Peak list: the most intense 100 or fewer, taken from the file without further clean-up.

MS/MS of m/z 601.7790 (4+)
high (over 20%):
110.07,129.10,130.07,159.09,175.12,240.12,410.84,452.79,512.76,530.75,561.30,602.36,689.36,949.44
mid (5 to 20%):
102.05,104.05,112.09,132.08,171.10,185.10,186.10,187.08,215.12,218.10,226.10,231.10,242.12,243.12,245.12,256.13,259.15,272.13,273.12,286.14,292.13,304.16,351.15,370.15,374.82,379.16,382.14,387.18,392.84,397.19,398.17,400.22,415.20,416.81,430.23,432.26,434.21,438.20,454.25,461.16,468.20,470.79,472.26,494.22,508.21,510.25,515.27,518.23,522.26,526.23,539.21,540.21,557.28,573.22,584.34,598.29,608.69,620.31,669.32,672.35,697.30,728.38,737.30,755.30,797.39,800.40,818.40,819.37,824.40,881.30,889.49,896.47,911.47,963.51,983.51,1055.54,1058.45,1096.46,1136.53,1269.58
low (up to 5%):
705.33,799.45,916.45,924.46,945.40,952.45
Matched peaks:
m/z 175.12: y1 +R
m/z 304.16: y2 +E
m/z 432.26: y3 +K
m/z 561.30: y4 +E
m/z 689.36: y5 +Q
m/z 818.40: y6 +E
m/z 949.44: y7 +M
m/z 819.37: y14^2
m/z 945.40: y16^2 +HD
m/z 824.40: b8
m/z 952.45: b10 +GA
m/z 1269.58: b13 +TTD
m/z 800.40: y6-H2O
m/z 1136.53: b12-H2O
m/z 924.46: a10
m/z 102.05: immonium E
m/z 104.05: immonium M
m/z 110.07: immonium H
m/z 112.09: immonium R-NH3
m/z 159.09: immonium W
Shortlist:
* KVGETHDGGATTDWMEQEKER (99%)
Formula: C99H154N30O38S | Calculated monoisotopic mass: 2403.0761 Da | Precursor mass error: +4.5 ppm | Share of listed intensity explained: 30% | Bonds covered: 12 of 20 | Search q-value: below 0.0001 | Protein match: Elongation factor G (fusA, Q8NT19) | Precursor neutral mass: 2403.087 Da

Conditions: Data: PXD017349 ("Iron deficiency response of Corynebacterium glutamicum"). Sample origin: Corynebacterium glutamicum ATCC 13032. enzyme=trypsin. Acquisition instrument: TripleTOF 6600.